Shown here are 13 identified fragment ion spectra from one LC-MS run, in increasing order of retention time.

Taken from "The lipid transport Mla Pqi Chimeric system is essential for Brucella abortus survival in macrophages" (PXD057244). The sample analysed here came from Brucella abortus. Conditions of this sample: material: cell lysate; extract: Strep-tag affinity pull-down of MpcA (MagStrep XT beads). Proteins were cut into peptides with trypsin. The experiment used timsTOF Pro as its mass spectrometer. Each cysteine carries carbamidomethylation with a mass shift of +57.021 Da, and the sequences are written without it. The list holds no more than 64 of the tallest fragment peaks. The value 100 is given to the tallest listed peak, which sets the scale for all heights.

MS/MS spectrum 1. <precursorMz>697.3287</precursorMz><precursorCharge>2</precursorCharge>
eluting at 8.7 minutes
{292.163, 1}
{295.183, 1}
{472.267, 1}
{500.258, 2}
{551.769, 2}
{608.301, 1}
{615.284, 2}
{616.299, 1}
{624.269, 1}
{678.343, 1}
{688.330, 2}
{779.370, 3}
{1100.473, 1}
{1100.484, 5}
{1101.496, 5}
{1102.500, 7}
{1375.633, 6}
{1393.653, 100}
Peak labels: y6 779.370 | y9 +AHD 1102.500 | b2 +YK 292.163 | b4 +AH 500.258 | b5 +D 615.284 | b9 1100.473 | b10^2 +F 624.269 | a4 472.267 | parent-18^2 688.330
Sequences that fit:
1) YKAHDENNQFK	0.90
Share of listed intensity explained: 15%
Protein match: Small ribosomal subunit protein uS17 (rpsQ, Q57CR7)
Precursor neutral mass: 1392.643 Da

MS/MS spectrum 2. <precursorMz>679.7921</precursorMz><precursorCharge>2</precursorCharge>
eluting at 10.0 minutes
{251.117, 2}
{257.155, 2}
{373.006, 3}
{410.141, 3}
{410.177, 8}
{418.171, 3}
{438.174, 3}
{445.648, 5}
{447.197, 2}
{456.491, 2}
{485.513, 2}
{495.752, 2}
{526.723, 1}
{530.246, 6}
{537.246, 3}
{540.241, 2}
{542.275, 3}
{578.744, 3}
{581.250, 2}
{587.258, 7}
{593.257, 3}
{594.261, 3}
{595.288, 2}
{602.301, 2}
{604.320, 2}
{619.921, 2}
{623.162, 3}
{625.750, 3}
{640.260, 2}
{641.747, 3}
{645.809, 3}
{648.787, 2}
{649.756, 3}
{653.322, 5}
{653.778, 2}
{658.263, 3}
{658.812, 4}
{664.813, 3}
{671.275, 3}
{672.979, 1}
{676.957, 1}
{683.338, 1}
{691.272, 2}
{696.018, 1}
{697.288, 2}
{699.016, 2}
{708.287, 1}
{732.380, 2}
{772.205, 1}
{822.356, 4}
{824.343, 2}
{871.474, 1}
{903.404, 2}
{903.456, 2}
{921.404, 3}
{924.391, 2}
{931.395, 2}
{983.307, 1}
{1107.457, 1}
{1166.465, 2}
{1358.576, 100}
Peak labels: y6 708.287 | y7 +N 822.356 | y8 +V 921.404 | y10^2 +DH 587.258 | b4 438.174 | b5 +V 537.246 | b9 924.391 | y3-17 418.171 | y6-17 691.272 | y8-18 903.404 | y10-17^2 578.744 | b11-18 1166.465 | parent-17^2 671.275 | parent 1358.576
Sequences that fit:
1) ANDHVNDTGMER	0.90
Share of listed intensity explained: 54%
Protein match: Proline-rich extensin (BruAb2_0441, Q578R9)
Precursor neutral mass: 1357.570 Da

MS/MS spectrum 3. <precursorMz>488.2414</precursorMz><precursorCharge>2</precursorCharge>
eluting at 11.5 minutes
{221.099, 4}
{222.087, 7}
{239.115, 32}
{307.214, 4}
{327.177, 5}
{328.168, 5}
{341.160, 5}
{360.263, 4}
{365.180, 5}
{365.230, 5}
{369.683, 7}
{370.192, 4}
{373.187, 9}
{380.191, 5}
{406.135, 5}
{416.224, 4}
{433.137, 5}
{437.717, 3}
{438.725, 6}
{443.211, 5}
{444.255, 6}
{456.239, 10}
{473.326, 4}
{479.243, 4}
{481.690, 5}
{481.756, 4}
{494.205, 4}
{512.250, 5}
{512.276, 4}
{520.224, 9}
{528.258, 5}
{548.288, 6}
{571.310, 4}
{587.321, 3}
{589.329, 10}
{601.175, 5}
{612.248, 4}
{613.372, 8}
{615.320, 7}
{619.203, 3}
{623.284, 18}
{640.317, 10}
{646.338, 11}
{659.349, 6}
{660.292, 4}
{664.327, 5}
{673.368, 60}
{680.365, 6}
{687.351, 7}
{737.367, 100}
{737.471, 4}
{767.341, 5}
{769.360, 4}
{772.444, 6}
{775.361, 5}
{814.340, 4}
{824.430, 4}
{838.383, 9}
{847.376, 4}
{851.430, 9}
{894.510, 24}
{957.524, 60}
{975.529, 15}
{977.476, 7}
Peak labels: y3 +M[+15.9949]AK 365.180 | y4 +F 512.250 | y5 +Q 640.317 | y6 +P 737.367 | y7^2 +H 437.717 | b2 +TH 239.115 | y5-17 623.284 | y6-64 673.368 | parent-64^2 456.239 | parent-18^2 479.243 | internal PQF 373.187 | internal QFM[+15.9949]A 494.205 | internal PQFM[+15.9949] 520.224
Sequences that fit:
1) THPQFM[+15.9949]AK	0.99
Share of listed intensity explained: 43%
Protein match: Transcription termination/antitermination protein NusA (nusA, Q57AA2)
Precursor neutral mass: 974.468 Da

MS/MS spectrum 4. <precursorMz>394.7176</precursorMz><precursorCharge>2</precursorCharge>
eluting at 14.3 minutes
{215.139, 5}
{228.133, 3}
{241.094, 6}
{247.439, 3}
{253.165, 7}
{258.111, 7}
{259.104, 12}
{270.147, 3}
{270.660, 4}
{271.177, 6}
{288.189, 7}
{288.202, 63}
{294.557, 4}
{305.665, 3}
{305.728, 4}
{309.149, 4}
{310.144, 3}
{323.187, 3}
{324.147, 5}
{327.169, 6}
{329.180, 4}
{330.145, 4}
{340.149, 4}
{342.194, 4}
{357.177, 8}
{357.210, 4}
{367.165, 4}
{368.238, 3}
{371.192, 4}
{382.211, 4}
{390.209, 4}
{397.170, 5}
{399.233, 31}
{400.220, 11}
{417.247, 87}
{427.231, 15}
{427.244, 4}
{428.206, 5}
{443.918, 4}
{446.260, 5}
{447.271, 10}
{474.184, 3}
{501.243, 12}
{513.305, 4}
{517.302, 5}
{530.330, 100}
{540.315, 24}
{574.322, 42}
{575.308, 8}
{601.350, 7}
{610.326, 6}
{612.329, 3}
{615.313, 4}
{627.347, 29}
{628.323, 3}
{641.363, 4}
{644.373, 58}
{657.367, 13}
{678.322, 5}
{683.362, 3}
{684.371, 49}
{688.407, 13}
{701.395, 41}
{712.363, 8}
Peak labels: y2 +IR 288.202 | y3 +E 417.247 | y4 +I 530.330 | y5 +N 644.373 | y6 +G 701.395 | b3 +SGN 259.104 | y2-17 271.177 | y3-18 399.233 | y3-17 400.220 | y4-17 513.305 | y5-17 627.347 | y6-17 684.371 | y6-18^2 342.194 | b3-18 241.094 | internal NI 228.133 | internal NIE 357.177
Sequences that fit:
1) SGNIEIR	0.99
Share of listed intensity explained: 62%
Protein match: N-acetyltransferase domain-containing protein (BruAb1_1581, Q57BS8)
Precursor neutral mass: 787.421 Da

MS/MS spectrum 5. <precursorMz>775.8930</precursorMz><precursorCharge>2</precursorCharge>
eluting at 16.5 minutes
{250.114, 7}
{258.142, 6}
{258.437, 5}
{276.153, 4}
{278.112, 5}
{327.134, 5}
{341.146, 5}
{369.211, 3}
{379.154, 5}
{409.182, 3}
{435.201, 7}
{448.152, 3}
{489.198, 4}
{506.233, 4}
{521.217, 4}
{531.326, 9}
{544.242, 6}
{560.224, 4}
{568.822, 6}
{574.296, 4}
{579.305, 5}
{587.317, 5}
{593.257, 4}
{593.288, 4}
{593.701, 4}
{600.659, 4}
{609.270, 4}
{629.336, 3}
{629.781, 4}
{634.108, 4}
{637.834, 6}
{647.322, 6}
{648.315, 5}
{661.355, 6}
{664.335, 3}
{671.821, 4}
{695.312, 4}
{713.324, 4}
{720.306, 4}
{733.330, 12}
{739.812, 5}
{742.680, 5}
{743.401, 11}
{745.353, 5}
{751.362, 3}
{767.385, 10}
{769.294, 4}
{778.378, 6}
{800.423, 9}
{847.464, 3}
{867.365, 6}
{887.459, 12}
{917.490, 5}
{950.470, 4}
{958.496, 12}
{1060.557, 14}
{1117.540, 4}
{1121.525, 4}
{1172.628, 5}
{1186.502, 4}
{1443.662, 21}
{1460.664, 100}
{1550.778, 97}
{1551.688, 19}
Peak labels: y6 531.326 | y8 +PD 743.401 | y9 +G 800.423 | y10 +S 887.459 | y11 +A 958.496 | y13 +IT 1172.628 | b2 +NY 278.112 | b3 +T 379.154 | b5 +IT 593.288 | b6 +A 664.335 | b7 +S 751.362 | y7-17 629.336 | a2 250.114 | parent-17^2 767.385 | parent 1550.778
Sequences that fit:
1) NYTITASGPDGAAGKK	0.90
Share of listed intensity explained: 35%
Protein match: Choloylglycine hydrolase family protein (BruAb1_1463, Q57C43)
Precursor neutral mass: 1549.771 Da

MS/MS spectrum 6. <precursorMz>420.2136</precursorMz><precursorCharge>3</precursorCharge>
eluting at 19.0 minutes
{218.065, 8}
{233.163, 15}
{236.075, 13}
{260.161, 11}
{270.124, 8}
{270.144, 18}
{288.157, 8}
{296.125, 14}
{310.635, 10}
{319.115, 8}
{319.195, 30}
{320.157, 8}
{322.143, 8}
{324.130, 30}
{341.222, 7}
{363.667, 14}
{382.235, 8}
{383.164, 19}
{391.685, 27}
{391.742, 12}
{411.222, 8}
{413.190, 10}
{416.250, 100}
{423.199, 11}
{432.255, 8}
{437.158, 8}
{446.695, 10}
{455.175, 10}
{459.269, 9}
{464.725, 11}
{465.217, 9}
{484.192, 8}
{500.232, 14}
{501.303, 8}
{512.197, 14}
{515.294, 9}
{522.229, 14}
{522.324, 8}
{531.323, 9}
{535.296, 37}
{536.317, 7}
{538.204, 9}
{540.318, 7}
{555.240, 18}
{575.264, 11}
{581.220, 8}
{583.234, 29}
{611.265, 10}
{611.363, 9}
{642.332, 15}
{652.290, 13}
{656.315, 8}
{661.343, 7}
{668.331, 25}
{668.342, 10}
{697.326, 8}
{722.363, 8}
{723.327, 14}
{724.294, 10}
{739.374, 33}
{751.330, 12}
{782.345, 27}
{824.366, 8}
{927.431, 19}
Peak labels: y3 +ATK 319.195 | y4 +P 416.250 | y6 +DH 668.331 | y7 +A 739.374 | y9 +GM 927.431 | y5-18 535.296 | b8-18^2 413.190 | a2 233.163 | internal PAT 270.144 | internal ADH 324.130
Sequences that fit:
1) FIAGMADHPATK	0.90
Share of listed intensity explained: 35%
Protein match: UPF0173 metal-dependent hydrolase BruAb2_0628 (BruAb2_0628, Q577Z5)
Precursor neutral mass: 1257.619 Da

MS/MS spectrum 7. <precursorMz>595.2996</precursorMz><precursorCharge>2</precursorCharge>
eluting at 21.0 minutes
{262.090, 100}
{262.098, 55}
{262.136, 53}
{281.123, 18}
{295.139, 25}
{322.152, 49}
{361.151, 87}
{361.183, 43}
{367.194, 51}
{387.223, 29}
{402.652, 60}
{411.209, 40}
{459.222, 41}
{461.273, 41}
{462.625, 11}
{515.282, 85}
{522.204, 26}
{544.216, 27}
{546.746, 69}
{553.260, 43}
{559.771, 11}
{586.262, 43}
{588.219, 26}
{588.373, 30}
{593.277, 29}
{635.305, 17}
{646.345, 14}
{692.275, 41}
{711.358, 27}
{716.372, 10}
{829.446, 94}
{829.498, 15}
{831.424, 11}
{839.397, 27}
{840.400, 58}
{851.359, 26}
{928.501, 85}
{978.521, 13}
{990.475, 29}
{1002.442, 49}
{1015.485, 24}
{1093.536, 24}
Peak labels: y2 +DK 262.136 | y5 +PGV 515.282 | y8 +ISN 829.446 | y9 +V 928.501 | b2 +M[+15.9949]N 262.090 | b3 +V 361.151
Sequences that fit:
1) M[+15.9949]NVISNPGVDK	0.90
Share of listed intensity explained: 30%
Protein match: Alkyl hydroperoxide reductase AhpD (ahpD, Q578J2)
Precursor neutral mass: 1188.585 Da

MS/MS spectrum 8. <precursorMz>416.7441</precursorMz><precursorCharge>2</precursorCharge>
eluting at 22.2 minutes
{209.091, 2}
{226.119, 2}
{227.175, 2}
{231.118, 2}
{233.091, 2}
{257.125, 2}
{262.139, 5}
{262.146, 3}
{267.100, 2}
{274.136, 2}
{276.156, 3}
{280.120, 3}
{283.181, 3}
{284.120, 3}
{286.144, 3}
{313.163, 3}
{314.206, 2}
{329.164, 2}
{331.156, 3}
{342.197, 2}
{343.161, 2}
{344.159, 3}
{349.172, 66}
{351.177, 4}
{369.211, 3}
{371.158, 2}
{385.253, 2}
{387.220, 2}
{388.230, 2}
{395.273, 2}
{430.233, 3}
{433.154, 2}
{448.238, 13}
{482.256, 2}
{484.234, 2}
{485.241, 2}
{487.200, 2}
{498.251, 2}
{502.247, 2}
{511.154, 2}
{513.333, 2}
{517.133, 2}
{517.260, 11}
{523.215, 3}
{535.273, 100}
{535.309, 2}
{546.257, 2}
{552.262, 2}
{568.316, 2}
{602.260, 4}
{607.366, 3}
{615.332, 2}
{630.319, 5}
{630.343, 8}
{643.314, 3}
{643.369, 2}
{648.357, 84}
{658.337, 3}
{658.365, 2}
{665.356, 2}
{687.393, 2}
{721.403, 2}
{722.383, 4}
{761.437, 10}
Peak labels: y2 +DK 262.139 | y3 +S 349.172 | y4 +V 448.238 | y5 +S 535.273 | y6 +L 648.357 | y7 +L 761.437 | y3-18 331.156 | y4-18 430.233 | y5-18 517.260 | y6-18 630.343 | internal LL 227.175 | internal LLS 314.206 | internal LSVS 387.220
Sequences that fit:
1) ALLSVSDK	0.99
Share of listed intensity explained: 72%
Protein match: Bifunctional purine biosynthesis protein PurH (purH, Q57B71)
Precursor neutral mass: 831.474 Da

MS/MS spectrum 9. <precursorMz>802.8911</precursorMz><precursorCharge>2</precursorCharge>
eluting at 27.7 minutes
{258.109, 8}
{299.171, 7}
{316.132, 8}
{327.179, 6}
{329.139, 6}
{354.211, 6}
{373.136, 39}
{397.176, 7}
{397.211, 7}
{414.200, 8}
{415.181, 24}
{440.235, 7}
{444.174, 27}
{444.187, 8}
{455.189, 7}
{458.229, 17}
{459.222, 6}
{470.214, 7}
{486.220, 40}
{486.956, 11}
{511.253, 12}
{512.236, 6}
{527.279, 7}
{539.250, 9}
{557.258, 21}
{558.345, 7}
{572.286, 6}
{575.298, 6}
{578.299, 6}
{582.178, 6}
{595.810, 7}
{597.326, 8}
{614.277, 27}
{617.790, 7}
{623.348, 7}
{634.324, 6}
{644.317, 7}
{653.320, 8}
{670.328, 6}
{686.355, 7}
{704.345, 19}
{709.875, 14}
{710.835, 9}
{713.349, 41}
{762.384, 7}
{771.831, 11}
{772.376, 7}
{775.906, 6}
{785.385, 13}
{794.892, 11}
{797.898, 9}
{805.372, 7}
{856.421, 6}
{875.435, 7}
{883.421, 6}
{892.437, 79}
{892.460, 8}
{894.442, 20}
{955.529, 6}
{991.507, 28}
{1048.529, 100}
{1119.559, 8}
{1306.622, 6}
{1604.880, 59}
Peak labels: y8 892.437 | y9 +V 991.507 | y10 +G 1048.529 | y11 +A 1119.559 | y12^2 +A 595.810 | y13^2 +D 653.320 | b4 415.181 | b5 +A 486.220 | b6 +A 557.258 | b7 +G 614.277 | b8 +V 713.349 | y6-18 686.355 | y13-18^2 644.317 | b4-18 397.176 | b6-18 539.250 | b10-18 883.421 | internal DAA 258.109 | internal AAGV 299.171
Sequences that fit:
1) ADLDAAGVSTTDEAIR	0.90
Share of listed intensity explained: 47%
Protein match: DUF1476 domain-containing protein (BruAb1_0856, Q57DR2)
Precursor neutral mass: 1603.768 Da

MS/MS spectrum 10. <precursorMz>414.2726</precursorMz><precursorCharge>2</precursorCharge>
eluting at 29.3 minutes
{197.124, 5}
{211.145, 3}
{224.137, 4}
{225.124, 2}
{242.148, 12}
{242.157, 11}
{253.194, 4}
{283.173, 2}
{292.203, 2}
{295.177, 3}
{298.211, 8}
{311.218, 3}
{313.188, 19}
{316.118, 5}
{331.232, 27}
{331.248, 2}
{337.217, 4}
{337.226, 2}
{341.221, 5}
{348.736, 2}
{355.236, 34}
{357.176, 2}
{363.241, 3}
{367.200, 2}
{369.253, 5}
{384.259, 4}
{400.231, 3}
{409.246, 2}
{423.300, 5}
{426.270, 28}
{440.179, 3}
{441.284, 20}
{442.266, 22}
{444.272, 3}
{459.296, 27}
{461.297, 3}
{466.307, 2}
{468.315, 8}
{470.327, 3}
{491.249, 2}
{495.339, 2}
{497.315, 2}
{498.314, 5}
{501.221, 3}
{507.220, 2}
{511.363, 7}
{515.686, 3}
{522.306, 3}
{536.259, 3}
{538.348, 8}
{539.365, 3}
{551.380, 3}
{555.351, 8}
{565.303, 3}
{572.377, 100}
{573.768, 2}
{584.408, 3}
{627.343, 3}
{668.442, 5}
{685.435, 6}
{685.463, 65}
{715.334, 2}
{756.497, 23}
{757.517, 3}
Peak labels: y3 +IAK 331.232 | y4 +Q 459.296 | y5 +L 572.377 | y6 +L 685.463 | y7 +A 756.497 | b4 369.253 | b5 +Q 497.315 | y4-18 441.284 | y4-17 442.266 | y5-17 555.351 | y6-17 668.442 | internal LQ 242.148 | internal ALL 298.211 | internal QIA 313.188 | internal LLQ 355.236 | internal ALLQ 426.270
Sequences that fit:
1) AALLQIAK	0.99
Share of listed intensity explained: 70%
Protein match: Twin-arginine translocation signal domain protein (BruAb1_0518, Q57EM5)
Precursor neutral mass: 826.531 Da

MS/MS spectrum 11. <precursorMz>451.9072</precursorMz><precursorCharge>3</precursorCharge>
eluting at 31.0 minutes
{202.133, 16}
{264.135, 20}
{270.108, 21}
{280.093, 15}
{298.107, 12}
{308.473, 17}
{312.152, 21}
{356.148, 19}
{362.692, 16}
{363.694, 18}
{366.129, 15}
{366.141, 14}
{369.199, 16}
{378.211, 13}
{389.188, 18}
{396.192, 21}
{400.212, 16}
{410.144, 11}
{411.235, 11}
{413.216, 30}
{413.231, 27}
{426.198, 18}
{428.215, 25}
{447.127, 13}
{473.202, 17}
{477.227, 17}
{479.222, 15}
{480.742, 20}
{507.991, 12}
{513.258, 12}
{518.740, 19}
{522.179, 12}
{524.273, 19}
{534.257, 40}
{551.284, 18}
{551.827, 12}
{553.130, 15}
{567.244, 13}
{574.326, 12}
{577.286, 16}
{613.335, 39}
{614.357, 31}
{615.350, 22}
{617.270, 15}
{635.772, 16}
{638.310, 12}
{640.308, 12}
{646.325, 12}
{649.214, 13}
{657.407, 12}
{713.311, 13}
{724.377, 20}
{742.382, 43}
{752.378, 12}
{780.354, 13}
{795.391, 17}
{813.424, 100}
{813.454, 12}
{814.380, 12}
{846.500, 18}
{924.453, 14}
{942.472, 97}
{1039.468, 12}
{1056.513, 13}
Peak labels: y3 +THR 413.231 | y5 +SL 613.335 | y6 +E 742.382 | y7 +A 813.424 | y8 +E 942.472 | y9 +N 1056.513 | y3-17 396.192 | y6-18 724.377 | y6-18^2 362.692 | y9-17 1039.468 | b5-17 524.273 | b9-17 924.453 | internal LNEA 428.215
Sequences that fit:
1) ALLNEAESLTHR	0.99
Share of listed intensity explained: 35%
Protein match: Isoprenyl transferase (uppS, Q57CY1)
Precursor neutral mass: 1352.700 Da

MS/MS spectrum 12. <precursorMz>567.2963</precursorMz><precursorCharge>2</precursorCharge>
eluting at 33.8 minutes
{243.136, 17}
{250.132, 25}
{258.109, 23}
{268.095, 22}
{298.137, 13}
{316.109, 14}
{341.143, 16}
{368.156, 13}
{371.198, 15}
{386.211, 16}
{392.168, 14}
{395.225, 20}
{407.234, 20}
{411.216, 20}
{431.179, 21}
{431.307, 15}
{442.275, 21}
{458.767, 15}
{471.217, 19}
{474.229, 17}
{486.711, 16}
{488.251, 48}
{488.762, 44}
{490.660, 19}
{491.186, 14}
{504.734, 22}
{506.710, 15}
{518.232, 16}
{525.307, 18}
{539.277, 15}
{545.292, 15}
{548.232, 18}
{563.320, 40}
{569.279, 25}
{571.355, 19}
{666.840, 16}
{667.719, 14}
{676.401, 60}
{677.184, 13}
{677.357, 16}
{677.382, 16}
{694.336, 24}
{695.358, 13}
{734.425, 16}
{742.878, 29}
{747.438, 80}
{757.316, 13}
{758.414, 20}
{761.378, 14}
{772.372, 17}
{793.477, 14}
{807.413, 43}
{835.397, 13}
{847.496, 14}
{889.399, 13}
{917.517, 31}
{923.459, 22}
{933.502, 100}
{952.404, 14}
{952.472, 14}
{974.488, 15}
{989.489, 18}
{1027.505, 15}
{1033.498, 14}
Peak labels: y5 563.320 | y6 +L 676.401 | y7 +A 747.438 | y9 +DA 933.502 | b3 +AED 316.109 | internal DAA 258.109
Sequences that fit:
1) AEDAALAMITK	0.99
Share of listed intensity explained: 23%
Protein match: D-alanyl-D-alanine carboxypeptidase (BruAb1_1178, Q57CW7)
Precursor neutral mass: 1132.578 Da

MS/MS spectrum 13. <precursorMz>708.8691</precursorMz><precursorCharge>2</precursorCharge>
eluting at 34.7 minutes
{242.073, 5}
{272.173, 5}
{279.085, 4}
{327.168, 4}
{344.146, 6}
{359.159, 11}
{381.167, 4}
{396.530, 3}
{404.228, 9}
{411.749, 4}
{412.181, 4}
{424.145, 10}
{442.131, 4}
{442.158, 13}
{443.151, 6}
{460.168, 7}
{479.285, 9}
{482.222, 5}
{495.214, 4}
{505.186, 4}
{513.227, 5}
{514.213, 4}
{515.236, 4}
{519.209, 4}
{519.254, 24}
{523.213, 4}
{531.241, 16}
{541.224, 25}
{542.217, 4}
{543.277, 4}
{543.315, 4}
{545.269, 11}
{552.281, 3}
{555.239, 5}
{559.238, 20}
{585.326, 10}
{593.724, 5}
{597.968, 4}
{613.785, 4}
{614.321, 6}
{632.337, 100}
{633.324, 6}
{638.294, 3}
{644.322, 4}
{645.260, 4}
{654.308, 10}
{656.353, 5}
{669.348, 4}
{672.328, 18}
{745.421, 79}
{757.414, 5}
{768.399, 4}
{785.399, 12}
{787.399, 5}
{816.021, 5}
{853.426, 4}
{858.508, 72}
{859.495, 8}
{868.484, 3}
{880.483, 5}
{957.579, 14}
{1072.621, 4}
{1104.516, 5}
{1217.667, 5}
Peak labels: y4 404.228 | y5 +D 519.254 | y6 +I 632.337 | y7 +I 745.421 | y8 +L 858.508 | y9 +V 957.579 | y9^2 479.285 | b5 460.168 | b6 +V 559.238 | b7 +L 672.328 | b8 +I 785.399 | y6-18 614.321 | b5-18 442.158 | b6-18 541.224 | b7-18 654.308 | b9-18 880.483 | a6 531.241 | a8 757.414 | internal GSDV 359.159
Sequences that fit:
1) EAGSDVLIIDTAGR	0.90
Share of listed intensity explained: 68%
Protein match: Signal recognition particle receptor FtsY (ftsY, Q57AW4)
Precursor neutral mass: 1415.724 Da